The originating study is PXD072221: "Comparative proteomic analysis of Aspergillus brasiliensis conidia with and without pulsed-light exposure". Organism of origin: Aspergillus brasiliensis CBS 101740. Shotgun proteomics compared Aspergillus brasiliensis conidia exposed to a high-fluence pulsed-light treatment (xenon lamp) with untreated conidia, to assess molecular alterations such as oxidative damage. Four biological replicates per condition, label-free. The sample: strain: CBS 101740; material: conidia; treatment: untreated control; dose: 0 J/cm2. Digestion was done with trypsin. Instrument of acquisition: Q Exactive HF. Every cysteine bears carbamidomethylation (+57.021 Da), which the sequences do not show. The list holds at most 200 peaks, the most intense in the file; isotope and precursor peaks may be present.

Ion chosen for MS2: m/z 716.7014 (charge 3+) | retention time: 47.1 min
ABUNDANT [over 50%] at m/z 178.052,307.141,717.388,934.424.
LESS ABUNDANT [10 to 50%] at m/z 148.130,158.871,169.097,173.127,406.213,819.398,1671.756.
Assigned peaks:
307.14  y2 +CK
406.21  y3 +V
819.40  y7
934.42  y8 +D
169.10  b2-H2O
Suggested sequence: VSSLLVKEGDSVDGQDLVCK (confidence 60%)
Measured neutral mass: 2147.082 Da